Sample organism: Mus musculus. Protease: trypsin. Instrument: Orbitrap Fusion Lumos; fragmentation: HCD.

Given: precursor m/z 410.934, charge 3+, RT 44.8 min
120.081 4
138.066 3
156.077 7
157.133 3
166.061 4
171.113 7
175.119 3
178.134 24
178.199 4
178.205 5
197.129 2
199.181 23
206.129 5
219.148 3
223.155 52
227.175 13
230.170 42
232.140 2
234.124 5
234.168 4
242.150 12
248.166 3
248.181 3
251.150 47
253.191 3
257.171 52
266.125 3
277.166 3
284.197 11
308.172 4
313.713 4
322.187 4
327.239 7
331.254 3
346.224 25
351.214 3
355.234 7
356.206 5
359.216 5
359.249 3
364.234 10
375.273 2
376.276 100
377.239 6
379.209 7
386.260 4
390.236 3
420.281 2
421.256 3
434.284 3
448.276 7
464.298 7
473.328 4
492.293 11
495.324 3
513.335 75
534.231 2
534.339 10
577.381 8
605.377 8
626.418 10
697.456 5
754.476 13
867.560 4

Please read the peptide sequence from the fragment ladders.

Precursor m/z 410.934 at 3+ works out to 1229.780 Da neutral mass.

y ions, from the C-terminus, starting at water plus a proton (19.018):
y1 376.276: +357.258 = K(+229.16)
y2 513.335: +137.059 = H
y3 626.418: +113.083 = L/I
y4 697.456: +71.038 = A
y5 754.476: +57.020 = G
y6 867.560: +113.084 = L/I
Beyond the last y ion, up to the whole peptide (MH+): 363.23 = a gap of unknown composition

Reading from the N-terminal end, the b series starts at a proton (1.007):
b2 251.150: +250.143 = a gap that could be H + L/I
b3 364.234: +113.084 = L/I
b5 534.339: +170.105 = a gap that could be A + V, or G + L/I
b6 605.377: +71.038 = A
Between the last b ion and the whole peptide (MH+ - H2O): 607.40 = a gap of unknown composition

That gives [250.143]LLGALHK[TMT6plex]; these steps do not settle the rest. Read L as L or I.

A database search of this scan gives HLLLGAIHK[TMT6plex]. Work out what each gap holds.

250.143 = HL (calculated 250.143)
Its calculated mass is 1229.781 Da, and the precursor gives 1229.780.

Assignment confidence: almost certain, 99%
Assigned peaks: {"171.113": "internal LG", "199.181": "internal LL-CO", "223.155": "a2", "227.175": "internal LL", "230.170": "cleaved tag", "242.150": "internal LGA", "251.150": "b2", "257.171": "y2 2+", "284.197": "internal LLG", "313.713": "y3 2+", "322.187": "internal AIH", "346.224": "b3-H2O", "355.234": "internal LLGA", "359.249": "y1-NH3", "364.234": "b3", "376.276": "y1", "379.209": "internal GAIH", "434.284": "y6 2+", "495.324": "y2-H2O", "513.335": "y2", "534.339": "b5", "577.381": "a6", "605.377": "b6", "626.418": "y3", "697.456": "y4", "754.476": "y5", "867.560": "y6"}